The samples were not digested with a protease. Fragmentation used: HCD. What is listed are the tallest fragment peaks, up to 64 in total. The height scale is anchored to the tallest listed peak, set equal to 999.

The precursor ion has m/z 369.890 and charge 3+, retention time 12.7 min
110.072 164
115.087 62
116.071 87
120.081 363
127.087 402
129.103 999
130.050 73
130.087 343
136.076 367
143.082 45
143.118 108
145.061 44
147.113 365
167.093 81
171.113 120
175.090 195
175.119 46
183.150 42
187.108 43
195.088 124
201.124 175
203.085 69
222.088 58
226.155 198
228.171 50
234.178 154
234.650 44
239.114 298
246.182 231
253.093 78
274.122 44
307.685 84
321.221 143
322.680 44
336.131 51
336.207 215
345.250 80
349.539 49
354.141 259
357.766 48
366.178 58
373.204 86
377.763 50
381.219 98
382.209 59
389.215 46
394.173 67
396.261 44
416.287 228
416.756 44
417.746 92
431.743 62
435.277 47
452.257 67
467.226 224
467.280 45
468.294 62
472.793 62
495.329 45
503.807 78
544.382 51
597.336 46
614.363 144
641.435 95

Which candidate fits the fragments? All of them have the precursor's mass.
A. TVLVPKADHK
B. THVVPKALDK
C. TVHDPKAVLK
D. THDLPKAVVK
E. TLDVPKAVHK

THDLPKAVVK, listed as D.

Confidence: 99%
Annotation: 147.11 y1, 246.18 y2, 345.25 y3, 416.29 y4, 544.38 y5, 641.44 y6, 321.22 y6^2+, 377.76 y7^2+, 435.28 y8^2+, 503.81 y9^2+, 336.21 y9^3+, 239.11 b2, 354.14 b3, 467.23 b4, 382.21 b7^2+, 431.74 b8^2+, 129.10 y1-H2O, 130.09 y1-NH3, 228.17 y2-H2O, 336.13 b3-H2O, 373.20 b7-H2O^2+, 366.18 internal-HDL, 396.26 internal-PKAV, 495.33 internal-PKAVV, 110.07 imm H